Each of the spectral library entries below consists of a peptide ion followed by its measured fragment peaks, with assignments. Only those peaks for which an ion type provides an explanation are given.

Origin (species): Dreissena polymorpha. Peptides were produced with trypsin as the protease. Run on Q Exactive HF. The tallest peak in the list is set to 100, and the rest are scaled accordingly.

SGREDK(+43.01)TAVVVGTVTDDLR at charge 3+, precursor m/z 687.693
171.149 17 VV-CO internal
173.129 14 TV-CO internal
175.119 31 y1
199.144 4 VV internal
201.124 8 TV internal
288.203 100 y2
400.187 12 b7-H2O^2
403.232 19 y3
409.195 4 b7^2
435.707 19 b8-H2O^2
436.202 17 b8-NH3^2
444.714 22 b8^2
485.735 9 b9-NH3^2
494.245 11 b9^2
518.258 10 y4
545.225 13 b5
619.304 37 y5
716.331 12 b6
718.376 20 y6
799.372 4 b7-H2O
800.363 9 b7-NH3
817.394 12 b7
819.417 28 y7
858.435 23 y8-H2O
871.387 18 b8-NH3
876.441 98 y8
888.415 50 b8
957.506 17 y9-H2O
958.491 9 y9-NH3
959.496 17 a9
970.466 12 b9-NH3
975.509 56 y9
987.486 50 b9
1056.573 8 y10-H2O
1058.561 8 a10
1069.519 5 b10-NH3
1074.573 21 y10
1086.557 23 b10
Confidence: 90%